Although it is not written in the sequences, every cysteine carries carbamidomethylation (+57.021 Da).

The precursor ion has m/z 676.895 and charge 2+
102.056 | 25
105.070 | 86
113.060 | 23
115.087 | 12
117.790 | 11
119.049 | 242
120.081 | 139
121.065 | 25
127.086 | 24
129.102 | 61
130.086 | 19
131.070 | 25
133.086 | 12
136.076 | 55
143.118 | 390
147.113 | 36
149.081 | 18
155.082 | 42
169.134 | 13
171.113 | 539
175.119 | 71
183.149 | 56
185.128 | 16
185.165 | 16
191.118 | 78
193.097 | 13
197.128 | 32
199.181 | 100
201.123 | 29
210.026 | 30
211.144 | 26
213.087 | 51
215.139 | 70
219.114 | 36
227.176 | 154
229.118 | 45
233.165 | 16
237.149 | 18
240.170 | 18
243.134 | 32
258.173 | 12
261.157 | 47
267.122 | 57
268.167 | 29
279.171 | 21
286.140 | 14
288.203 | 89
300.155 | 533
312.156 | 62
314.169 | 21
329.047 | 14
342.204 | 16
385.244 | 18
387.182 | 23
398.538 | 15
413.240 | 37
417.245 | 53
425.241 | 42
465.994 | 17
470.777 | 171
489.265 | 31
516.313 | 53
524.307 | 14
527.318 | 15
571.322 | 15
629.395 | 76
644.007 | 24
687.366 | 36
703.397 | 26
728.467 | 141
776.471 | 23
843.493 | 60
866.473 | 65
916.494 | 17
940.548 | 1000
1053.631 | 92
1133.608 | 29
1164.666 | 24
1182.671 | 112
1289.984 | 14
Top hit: AVELPDVIVELR
How sure: firm
PTMs: none
Calculated mass: 1351.7711 Da
Share of listed intensity explained: 67%
Bonds covered: 10 of 11
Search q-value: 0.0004
Protein match: H-NS histone family protein (BTH_II1558, Q2T4Z6)
Location: 58-69
Neutral mass: 1351.775 Da
Residues whose order the peaks leave open: A1-V2
What each peak is: 175.119 y1 | 288.203 y2 | 417.245 y3 | 516.313 y4 | 629.395 y5 | 728.467 y6 | 843.493 y7 | 940.548 y8 | 470.777 y8 2+ | 1053.631 y9 | 527.318 y9 2+ | 1182.671 y10 | 171.113 b2 | 300.155 b3 | 413.240 b4 | 1164.666 y10-H2O | 143.118 a2 | 385.244 a4 | 183.149 internal-LP-CO | 201.123 internal-VE-CO | 211.144 internal-LP | 213.087 internal-PD | 215.139 internal-EL-CO | 229.118 internal-VE | 243.134 internal-EL | 312.156 internal-PDV | 342.204 internal-VEL | 425.241 internal-LPDV | 524.307 internal-PDVIV | 102.056 imm(E)

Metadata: The study covers Homo sapiens and Burkholderia thailandensis. Recorded for this sample: extract: total lysate (input); fraction: gel band 10. The protein sample was treated with trypsin for digestion. MS used: Q Exactive.